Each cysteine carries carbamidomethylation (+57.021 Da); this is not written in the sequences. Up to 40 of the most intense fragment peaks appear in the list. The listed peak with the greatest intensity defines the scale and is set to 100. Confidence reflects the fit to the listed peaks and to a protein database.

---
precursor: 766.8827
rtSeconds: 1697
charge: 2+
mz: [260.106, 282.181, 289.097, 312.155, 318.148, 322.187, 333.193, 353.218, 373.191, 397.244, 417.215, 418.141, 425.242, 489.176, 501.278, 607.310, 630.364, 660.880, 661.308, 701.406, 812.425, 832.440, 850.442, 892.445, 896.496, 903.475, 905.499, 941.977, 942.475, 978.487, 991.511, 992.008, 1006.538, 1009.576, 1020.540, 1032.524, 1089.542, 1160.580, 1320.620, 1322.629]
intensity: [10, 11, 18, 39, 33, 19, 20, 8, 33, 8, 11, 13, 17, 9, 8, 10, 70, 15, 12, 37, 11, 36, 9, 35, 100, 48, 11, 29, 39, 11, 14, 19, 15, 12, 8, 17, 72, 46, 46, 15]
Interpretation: IVCAGEAMAPSLWK
Estimated confidence: 99%
Modified residues: only the fixed ones | Calculated mass: 1531.7527 Da | Mass error: -1.2 ppm | Explained intensity: 47% | Organism: Myxococcus xanthus | Observed mass: 1531.751 Da | Residues the ladder does not order: I1-V2, P10-L12, W13-K14
Explained peaks: 1089.542 -> y10, 630.364 -> y5, 903.475 -> y8, 1320.620 -> y12, 1160.580 -> y11, 701.406 -> y6, 832.440 -> y7, 373.191 -> b3, 333.193 -> y2, 289.097 -> int(CAG), 1032.524 -> y9, 418.141 -> int(CAGE), 260.106 -> int(VC)

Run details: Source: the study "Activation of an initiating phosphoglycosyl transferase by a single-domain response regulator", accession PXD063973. Sample origin: Myxococcus xanthus DK 1622. Peptides were produced with trypsin as the protease. The instrument in this experiment was Orbitrap Exploris 480; ions were fragmented by HCD.